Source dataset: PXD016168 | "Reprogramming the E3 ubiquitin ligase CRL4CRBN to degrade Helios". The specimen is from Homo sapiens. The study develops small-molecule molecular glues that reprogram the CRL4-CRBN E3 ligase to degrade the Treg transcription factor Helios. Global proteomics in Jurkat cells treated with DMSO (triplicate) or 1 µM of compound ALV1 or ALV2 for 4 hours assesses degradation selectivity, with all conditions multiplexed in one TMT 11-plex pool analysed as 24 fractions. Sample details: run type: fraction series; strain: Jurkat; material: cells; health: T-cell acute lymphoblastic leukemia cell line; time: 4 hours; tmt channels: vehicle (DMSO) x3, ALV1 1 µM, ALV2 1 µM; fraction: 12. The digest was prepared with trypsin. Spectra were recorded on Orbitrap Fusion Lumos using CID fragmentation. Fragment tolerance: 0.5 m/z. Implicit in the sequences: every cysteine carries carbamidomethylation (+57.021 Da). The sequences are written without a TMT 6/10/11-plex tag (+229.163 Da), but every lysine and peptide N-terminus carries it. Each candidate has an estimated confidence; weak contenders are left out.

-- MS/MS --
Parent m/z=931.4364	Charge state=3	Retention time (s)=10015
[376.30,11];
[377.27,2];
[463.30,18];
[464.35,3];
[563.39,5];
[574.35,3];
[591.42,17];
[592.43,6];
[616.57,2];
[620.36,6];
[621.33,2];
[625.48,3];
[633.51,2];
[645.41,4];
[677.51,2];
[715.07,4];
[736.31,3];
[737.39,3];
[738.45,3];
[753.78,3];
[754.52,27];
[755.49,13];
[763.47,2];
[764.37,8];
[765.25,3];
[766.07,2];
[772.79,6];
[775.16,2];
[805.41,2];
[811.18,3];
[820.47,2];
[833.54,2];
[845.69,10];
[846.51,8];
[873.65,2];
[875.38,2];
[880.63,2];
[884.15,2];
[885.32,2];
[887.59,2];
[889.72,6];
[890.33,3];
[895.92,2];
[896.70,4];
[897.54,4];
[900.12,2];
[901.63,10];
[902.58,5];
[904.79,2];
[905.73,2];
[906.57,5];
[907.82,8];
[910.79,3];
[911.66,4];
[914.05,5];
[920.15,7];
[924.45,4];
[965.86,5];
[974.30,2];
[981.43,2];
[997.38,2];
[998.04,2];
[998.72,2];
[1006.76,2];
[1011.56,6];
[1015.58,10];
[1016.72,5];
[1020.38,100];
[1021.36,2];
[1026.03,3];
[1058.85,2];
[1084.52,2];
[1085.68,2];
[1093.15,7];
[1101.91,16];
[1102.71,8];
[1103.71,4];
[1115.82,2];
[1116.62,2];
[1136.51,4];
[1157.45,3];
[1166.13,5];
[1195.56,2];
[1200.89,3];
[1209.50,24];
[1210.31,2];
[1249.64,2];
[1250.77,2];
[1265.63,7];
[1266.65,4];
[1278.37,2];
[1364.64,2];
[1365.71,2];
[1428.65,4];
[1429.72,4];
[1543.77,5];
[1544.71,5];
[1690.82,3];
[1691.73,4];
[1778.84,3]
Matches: {"YGLGGSCPDEYDFSNFYQSK": "confident, 99%"}
Mods: only the fixed ones; Chemical formula: C120[13C]8H180N26[15N]2O40S; Mass error: +1.2 ppm; Bond coverage: 14 of 19; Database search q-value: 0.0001; Protein: Coiled-coil domain-containing protein 138 (CCDC138, Q96M89); Position in protein: 22-41; Organism: Homo sapiens; Neutral mass: 2791.287 Da; Stretches of unproven order: Y1-L3, G5-C7, P8-D9
Fragment matches:
- 376.30: y1
- 377.27: y1 13C
- 463.30: y2
- 464.35: y2 13C
- 563.39: b3
- 574.35: y3-NH3
- 591.42: y3
- 620.36: b4
- 621.33: b4 13C
- 633.51: b10++
- 754.52: y4
- 755.49: y4 13C
- 764.37: b6 or y10++
- 845.69: b13++
- 901.63: y5
- 902.58: y5 13C
- 906.57: b7-H2O
- 924.45: b7
- 1015.58: y6
- 1016.72: y6 13C
- 1020.38: b16++
- 1101.91: b17++
- 1136.51: b9
- 1209.50: b19++
- 1249.64: y8
- 1265.63: b10
- 1266.65: b10 13C
- 1428.65: b11
- 1429.72: b11 13C
- 1543.77: b12
- 1544.71: b12 13C
- 1690.82: b13